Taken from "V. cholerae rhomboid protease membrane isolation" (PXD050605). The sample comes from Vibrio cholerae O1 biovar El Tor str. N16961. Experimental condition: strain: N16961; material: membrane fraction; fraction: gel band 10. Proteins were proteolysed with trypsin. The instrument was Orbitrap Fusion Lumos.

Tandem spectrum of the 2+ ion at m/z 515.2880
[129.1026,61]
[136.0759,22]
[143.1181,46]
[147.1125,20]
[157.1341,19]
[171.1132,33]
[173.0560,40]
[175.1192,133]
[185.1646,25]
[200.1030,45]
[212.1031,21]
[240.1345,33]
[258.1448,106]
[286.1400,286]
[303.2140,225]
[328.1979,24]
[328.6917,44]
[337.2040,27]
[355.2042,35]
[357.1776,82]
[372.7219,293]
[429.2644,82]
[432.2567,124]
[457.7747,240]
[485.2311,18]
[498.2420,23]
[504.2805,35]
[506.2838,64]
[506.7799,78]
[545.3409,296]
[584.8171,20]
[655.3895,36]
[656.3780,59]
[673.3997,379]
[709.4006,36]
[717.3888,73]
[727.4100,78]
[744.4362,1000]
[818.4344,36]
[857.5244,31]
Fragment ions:
* 175.1192 = y1 +R
* 303.2140 = y2 +K
* 432.2567 = y3 +E
* 545.3409 = y4 +L
* 673.3997 = y5 +Q
* 337.2040 = y5 2+
* 744.4362 = y6 +A
* 372.7219 = y6 2+
* 857.5244 = y7 +I
* 429.2644 = y7 2+
* 457.7747 = y8 2+ +G
* 173.0560 = b2 +DG
* 286.1400 = b3 +I
* 357.1776 = b4 +A
* 485.2311 = b5 +Q
* 655.3895 = y5-H2O
* 656.3780 = y5-NH3
* 328.1979 = y5-H2O 2+
* 328.6917 = y5-NH3 2+
* 727.4100 = y6-NH3
* 258.1448 = a3
* 506.2838 = prec-H2O 2+
* 506.7799 = prec-NH3 2+
* 143.1181 = int GI-CO
* 171.1132 = int GI
* 200.1030 = int AQ
Possible identities: {"DGIAQLEKR": "99%"}
Formula: C43H76N14O15; Calculated mass: 1028.5615 Da; Precursor mass error: -0.0 ppm; Share of listed intensity explained: 89%; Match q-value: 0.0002; From protein: Putative pterin-4-alpha-carbinolamine dehydratase (VC_A0827, Q9KLB9); Location: 38-46; Taxon: Vibrio cholerae; Neutral mass: 1028.561 Da